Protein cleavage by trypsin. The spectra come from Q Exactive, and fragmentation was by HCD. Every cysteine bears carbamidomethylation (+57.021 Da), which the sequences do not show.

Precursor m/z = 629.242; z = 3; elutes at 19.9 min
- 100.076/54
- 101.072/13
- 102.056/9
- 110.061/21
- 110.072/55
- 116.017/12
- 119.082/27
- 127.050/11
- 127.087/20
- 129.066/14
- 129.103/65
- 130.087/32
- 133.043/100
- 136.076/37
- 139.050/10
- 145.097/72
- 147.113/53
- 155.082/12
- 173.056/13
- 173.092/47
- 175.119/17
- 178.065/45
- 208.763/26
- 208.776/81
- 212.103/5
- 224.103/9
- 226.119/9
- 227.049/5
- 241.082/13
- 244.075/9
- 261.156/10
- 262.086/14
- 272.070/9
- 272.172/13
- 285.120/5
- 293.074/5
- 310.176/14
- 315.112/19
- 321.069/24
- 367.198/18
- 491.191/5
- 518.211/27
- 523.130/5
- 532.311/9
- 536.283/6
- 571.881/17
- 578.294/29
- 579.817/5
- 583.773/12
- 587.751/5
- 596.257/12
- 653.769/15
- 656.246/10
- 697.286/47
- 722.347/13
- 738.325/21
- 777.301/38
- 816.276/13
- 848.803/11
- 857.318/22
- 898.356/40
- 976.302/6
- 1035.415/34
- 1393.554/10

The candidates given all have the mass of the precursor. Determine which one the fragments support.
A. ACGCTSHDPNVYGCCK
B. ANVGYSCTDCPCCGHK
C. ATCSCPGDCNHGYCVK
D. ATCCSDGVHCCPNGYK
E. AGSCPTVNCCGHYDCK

D (ATCCSDGVHCCPNGYK). For the b and y ions, the match counts are 1 for A, 1 for B, 5 for C, 15 for D and 2 for E.

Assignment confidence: 99%
What each peak is:
  110.072 imm H
  129.103 y1-H2O
  130.087 y1-NH3
  133.043 imm C(cam)
  136.076 imm Y
  145.097 a2
  147.113 y1
  155.082 b2-H2O
  173.056 internal DG
  173.092 b2
  212.103 internal PN
  244.075 internal TC-H2O
  262.086 internal TC
  293.074 internal CC-CO
  310.176 y2
  315.112 b3-H2O
  321.069 internal CC
  367.198 y3
  518.211 y8(2+)
  523.130 internal CCSD
  571.881 y14(3+)
  578.294 y5
  596.257 y10(2+)
  653.769 y11(2+)
  697.286 y12(2+)
  738.325 y6
  777.301 y13(2+)
  848.803 y14-NH3(2+)
  857.318 y14(2+)
  898.356 y7
  1035.415 y8
  1393.554 y12